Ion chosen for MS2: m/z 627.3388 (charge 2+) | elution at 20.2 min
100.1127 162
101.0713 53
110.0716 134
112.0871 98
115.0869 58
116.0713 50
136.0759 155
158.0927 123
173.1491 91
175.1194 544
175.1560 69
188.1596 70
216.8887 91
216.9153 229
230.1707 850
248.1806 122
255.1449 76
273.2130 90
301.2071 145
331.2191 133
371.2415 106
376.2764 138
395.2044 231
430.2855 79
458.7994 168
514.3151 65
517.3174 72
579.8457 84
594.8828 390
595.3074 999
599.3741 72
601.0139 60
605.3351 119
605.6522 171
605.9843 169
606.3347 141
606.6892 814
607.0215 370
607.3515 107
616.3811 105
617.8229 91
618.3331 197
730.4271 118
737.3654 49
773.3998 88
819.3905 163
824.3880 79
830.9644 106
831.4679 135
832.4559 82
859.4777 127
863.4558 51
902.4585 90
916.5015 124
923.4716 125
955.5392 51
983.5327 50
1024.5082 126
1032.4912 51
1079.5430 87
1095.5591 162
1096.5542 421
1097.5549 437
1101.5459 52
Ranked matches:
#1 (+229.16)-TVSVNEGYR (prob. 99%)
Modifications: a TMT 6/10/11-plex tag on the N-terminus
Formula: C51[13C]4H89N14[15N]O18
Calculated mass: 1252.6615 Da
Mass error: +1.3 ppm
Matched intensity: 30%
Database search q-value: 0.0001
Organism: Rattus norvegicus
Precursor neutral mass: 1252.663 Da
Residues whose order the peaks leave open: none
Ions assigned: 112.0871 [imm(R-NH3)] | 136.0759 [imm(Y)] | 158.0927 [y1-NH3] | 175.1194 [y1] | 230.1707 [tag ion] | 331.2191 [b1] | 395.2044 [y3] | 430.2855 [b2] | 517.3174 [b3] | 616.3811 [b4] | 618.3331 [precursor-H2O++] | 730.4271 [b5] | 737.3654 [y6] | 824.3880 [y7] | 859.4777 [b6] | 916.5015 [b7] | 923.4716 [y8] | 1079.5430 [b8]

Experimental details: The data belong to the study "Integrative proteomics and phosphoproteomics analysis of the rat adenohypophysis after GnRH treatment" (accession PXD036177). The analysed material came from Rattus norvegicus. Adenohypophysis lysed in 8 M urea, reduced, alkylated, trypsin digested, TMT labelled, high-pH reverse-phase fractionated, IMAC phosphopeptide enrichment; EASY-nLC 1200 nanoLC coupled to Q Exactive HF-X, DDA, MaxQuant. The sample: material: adenohypophysis; multiplexed conditions: negative control and GnRH (gonadorelin) treated. The peptides result from digestion with trypsin. Ion dissociation was performed by HCD.